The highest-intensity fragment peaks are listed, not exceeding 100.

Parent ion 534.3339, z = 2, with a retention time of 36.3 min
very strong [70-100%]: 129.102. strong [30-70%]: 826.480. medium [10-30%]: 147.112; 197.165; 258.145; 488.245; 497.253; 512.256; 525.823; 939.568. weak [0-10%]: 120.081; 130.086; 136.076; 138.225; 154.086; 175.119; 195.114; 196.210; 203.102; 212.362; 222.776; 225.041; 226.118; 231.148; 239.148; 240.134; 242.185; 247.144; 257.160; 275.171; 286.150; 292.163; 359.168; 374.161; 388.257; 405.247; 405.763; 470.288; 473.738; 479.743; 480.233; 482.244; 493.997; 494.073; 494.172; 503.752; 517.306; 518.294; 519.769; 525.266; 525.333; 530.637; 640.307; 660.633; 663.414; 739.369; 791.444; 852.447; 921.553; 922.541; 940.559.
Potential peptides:
1. KIYKFIQK	0.99
Modified residues: none | Molecular formula: C53H86N12O11 | Explained intensity: 60% | Protein's organism: Homo sapiens | Precursor neutral mass: 1066.653 Da
Fragment assignments: immonium F (120.08) | y1-H2O (129.10) | y1-NH3 (130.09) | immonium Y (136.08) | y1 (147.11) | b2 (242.19) | y2-H2O (257.16) | y2-NH3 (258.15) | y2 (275.17) | y3 (388.26) | b3 (405.25) | y7(2+) (470.29) | y4-NH3 (518.29) | precursor-H2O(2+) (525.33) | precursor-NH3(2+) (525.82) | y5 (663.41) | y6 (826.48) | b7 (921.55) | y7-NH3 (922.54) | y7 (939.57)

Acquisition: Sample origin: Homo sapiens. Recorded for this sample: clinical group: acute myeloid leukemia; method: Q Exactive LC-MS/MS. The enzyme used for digestion was trypsin. The data were collected using HCD fragmentation.